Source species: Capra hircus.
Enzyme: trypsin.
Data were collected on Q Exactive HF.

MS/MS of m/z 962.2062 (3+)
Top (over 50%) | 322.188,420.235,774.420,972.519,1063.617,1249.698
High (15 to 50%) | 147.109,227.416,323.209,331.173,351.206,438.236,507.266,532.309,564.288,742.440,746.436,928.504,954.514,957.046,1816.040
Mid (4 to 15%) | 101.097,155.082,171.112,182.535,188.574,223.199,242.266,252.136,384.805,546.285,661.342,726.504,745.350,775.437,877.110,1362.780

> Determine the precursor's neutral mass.
A neutral mass of 2883.597 Da follows from (m/z − 1.00728) × 3.

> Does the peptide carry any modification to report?
Affirmative: an iTRAQ 8-plex tag on the N-terminus and an iTRAQ 8-plex tag on K19.

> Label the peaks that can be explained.
322.188 (y2), 1063.617 (y6), 532.309 (y6^2+), 1249.698 (y8), 1362.780 (y9), 1816.040 (y14), 957.046 (y15^2+), 420.235 (b1), 507.266 (b2), 564.288 (b3), 661.342 (b4), 774.420 (b5), 972.519 (b7), 546.285 (b3-H2O), 954.514 (b7-H2O), 746.436 (a5), 155.082 (int GP), 171.112 (int LG), 438.236 (int PPGVS), 742.440 (int PPK(itraq8)D)

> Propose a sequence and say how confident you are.
(itraq8)-DSGPLPTPPGVSLLGEPPK(itraq8)DFR - high

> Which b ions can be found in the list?
b1, b2, b3, b4, b5 and b7.

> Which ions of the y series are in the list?
y2, y6, y8, y9, y14 and y15.

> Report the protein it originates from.
Ribonucleoprotein PTB-binding 1 (A0A8C2NJ53), residues 500 to 521; it is shared, with other genes numbering 2.

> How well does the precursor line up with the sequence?
We calculate m/z 962.2058, so the error is +0.4 ppm.